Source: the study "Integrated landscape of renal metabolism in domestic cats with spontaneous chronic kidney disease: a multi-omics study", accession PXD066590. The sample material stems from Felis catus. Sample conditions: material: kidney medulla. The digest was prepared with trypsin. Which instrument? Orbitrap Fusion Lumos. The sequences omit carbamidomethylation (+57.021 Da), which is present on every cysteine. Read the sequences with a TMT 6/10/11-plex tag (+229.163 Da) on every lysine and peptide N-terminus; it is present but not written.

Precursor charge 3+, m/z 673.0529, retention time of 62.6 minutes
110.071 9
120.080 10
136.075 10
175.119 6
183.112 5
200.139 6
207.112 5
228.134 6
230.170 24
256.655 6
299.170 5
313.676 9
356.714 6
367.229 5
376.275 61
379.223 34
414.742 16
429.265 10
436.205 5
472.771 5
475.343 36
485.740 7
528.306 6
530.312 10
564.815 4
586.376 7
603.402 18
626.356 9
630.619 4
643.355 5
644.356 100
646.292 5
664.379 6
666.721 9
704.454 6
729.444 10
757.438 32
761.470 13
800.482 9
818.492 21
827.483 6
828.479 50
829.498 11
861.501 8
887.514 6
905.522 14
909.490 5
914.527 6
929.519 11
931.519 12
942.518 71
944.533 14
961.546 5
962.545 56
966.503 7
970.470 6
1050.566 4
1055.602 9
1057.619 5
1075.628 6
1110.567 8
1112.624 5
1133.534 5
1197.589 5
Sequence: AGATNLANIGSGGTQVK
Confidence: 99%
Molecular formula: C80[13C]8H151N23[15N]2O28
From protein: Replication protein A subunit (RPA1, A0ABI8AJ31)
Position in protein: 168-184
Observed mass: 2016.137 Da
Peak labels: internal NL-28 200.14, internal NL 228.13, whole tag 230.17, internal NLA 299.17, y1 376.28, b3 429.27, y8-18^2 472.77, y2 475.34, b4 530.31, y3-17 586.38, y3 603.40, b5 644.36, y4 704.45, a6 729.44, b6 757.44, y5 761.47, y6-18 800.48, y6 818.49, b7 828.48, y7-18 887.51, y7 905.52, a8 914.53, b8 942.52, y8-18 944.53, y8 962.55, b9 1055.60, y9-18 1057.62, y9 1075.63, b10 1112.62